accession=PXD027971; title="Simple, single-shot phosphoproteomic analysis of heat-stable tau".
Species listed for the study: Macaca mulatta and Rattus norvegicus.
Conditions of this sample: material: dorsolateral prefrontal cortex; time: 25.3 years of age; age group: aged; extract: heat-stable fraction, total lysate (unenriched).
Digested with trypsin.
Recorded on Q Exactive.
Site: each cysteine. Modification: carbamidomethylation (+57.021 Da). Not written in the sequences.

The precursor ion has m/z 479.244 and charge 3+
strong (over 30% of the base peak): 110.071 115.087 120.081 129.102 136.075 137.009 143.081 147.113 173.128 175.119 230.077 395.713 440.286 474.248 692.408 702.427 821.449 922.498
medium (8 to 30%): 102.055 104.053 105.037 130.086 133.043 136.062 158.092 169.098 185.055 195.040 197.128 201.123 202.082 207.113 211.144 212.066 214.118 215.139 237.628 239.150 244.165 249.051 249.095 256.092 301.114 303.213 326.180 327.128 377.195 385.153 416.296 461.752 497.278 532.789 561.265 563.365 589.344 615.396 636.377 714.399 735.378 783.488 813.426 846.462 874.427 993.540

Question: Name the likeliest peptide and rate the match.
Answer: DNAAAATEEFIKR (near certain, 99%)

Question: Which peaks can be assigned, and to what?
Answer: 175.119 is y1; 303.213 is y2; 416.296 is y3; 563.365 is y4; 692.408 is y5; 821.449 is y6; 922.498 is y7; 461.752 is y7(2+); 993.540 is y8; 532.789 is y9(2+); 230.077 is b2; 301.114 is b3; 158.092 is y1-NH3; 212.066 is b2-H2O; 202.082 is a2; 214.118 is int AAA; 102.055 is imm(E); 120.081 is imm(F)
Looks chimeric with: VRIFVPAR, charge 2, m/z 479.30; its peaks: 589.344 is y5; 615.396 is b5; 702.427 is y6; 783.488 is b7